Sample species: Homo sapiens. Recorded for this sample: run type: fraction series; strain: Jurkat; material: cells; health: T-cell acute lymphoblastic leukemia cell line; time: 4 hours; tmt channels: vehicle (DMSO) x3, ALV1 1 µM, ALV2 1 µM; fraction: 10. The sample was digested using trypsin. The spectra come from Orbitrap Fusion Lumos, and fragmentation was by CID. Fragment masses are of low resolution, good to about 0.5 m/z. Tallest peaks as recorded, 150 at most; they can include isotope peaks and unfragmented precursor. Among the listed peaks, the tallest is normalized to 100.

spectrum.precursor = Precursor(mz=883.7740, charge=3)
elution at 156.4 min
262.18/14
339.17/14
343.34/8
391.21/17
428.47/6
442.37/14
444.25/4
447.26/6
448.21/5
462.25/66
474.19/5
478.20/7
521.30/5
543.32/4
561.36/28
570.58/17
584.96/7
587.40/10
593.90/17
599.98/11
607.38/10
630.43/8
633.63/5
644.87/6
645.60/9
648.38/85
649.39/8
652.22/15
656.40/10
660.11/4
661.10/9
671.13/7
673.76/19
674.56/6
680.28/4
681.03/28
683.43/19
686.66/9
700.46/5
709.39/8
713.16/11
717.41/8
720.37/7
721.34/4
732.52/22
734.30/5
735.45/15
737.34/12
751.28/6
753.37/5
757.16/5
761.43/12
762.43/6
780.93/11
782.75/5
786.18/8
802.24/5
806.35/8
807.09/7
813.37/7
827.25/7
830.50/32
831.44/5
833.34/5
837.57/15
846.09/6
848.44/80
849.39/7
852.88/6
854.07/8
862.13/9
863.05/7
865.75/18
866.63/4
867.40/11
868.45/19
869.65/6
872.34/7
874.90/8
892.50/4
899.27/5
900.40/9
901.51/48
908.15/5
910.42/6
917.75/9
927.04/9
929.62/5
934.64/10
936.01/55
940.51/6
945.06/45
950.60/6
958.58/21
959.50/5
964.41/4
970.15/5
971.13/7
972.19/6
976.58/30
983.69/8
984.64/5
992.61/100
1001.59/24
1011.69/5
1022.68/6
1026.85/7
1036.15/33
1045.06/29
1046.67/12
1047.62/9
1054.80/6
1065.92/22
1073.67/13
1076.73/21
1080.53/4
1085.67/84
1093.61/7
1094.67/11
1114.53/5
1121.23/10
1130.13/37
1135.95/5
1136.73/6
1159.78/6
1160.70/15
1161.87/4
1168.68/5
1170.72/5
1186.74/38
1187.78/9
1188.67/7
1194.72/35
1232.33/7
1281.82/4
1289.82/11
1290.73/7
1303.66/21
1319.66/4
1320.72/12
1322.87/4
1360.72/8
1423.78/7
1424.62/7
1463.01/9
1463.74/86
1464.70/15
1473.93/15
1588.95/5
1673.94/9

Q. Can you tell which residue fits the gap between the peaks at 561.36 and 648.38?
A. Delta = 87.02; match: serine (S) (residue mass 87.03).

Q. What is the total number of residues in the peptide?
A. 21 residues long.

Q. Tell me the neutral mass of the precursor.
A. Computed: 2648.300 Da. Method: (m/z − 1.00728) × 3.

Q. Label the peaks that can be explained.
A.
* 262.18 = y(2)
* 343.34 = b(1)
* 391.21 = y(3)
* 442.37 = b(2)
* 444.25 = y(4)-H2O
* 462.25 = y(4)
* 543.32 = y(5)-H2O
* 561.36 = y(5)
* 593.90 = y(11)++
* 648.38 = y(6)
* 649.39 = y(6) iso1
* 673.76 = y(12)++
* 683.43 = b(4)
* 732.52 = b(10)++
* 761.43 = y(7)
* 762.43 = y(7) iso1
* 780.93 = b(11)++
* 830.50 = b(5)
* 837.57 = b(12)++ or y(15)-H2O++
* 848.44 = y(8)
* 849.39 = y(8) iso1
* 901.51 = b(13)++
* 910.42 = y(16)++
* 936.01 = b(14)-H2O++
* 945.06 = b(14)++
* 958.58 = b(6)
* 976.58 = y(9)
* 992.61 = b(15)-H2O++
* 1001.59 = b(15)++
* 1036.15 = b(16)-H2O++
* 1045.06 = b(16)++
* 1073.67 = b(7)
* 1085.67 = b(17)-H2O++
* 1094.67 = b(17)++
* 1121.23 = b(18)-H2O++
* 1130.13 = b(18)++
* 1168.68 = y(11)-H2O
* 1186.74 = y(11)
* 1187.78 = y(11) iso1
* 1194.72 = b(19)++
* 1303.66 = b(9)
* 1463.74 = b(10)
* 1464.70 = b(10) iso1
* 1673.94 = b(12)

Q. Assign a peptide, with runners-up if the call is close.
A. (tmt)-IVQLM(ox)QDDDC(cam)PLQSLSVAESR (confidence 0.99)